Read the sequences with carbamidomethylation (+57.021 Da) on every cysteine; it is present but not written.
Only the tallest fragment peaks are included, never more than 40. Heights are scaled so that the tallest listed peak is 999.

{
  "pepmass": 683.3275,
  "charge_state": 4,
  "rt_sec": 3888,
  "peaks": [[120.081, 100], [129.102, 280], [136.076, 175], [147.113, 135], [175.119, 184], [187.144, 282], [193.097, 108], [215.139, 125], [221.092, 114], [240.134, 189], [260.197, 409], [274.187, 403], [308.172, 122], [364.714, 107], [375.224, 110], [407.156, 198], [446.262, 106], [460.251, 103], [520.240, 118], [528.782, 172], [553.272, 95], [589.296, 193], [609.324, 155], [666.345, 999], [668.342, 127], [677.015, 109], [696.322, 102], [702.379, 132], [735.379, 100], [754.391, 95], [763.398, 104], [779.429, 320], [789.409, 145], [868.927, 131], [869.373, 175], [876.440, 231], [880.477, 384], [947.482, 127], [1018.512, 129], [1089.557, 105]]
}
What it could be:
* EKDDVTEVRDGFECGLTLGYADIK: 90%
Mods: only the fixed ones
Formula: C117H184N30O43S
Precursor error: -1.7 ppm
Explained intensity: 60%
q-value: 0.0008
From protein: Translation initiation factor IF-2 (infB, P9WKK1)
Protein positions: 861-884
Species: Mycobacterium tuberculosis
Residues the ladder does not order: E1-F12, E13-G15
Fragment assignments: {"666.345": "y6", "260.197": "y2", "880.477": "y8", "779.429": "y7", "187.144": "internal-LT-CO", "129.102": "y1-H2O", "407.156": "internal-GYAD", "240.134": "b2-H2O", "869.373": "b15++", "136.076": "immonium Y", "609.324": "y5", "147.113": "y1", "215.139": "internal-LT", "221.092": "internal-GY", "375.224": "y3", "193.097": "internal-GY-CO", "446.262": "y4", "696.322": "b12++", "120.081": "immonium F"}
Another precursor seems to contribute: HIHVQLVNDLNGTTVAAASSIEADVR (4+, m/z 683.36): y1 175.119, y2 274.187, y4 460.251, y5 589.296, y6 702.379, y7 789.409, y8 876.440, y9 947.482, y10 1018.512, y11 1089.557

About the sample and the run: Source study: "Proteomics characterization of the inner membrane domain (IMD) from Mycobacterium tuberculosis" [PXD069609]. Sampled organism(s): Mycobacterium tuberculosis TBR27. Sample conditions: material: inner membrane domain fraction; medium: Middlebrook 7H9 with OADC. Peptides were produced with trypsin as the protease. Which instrument? Q Exactive.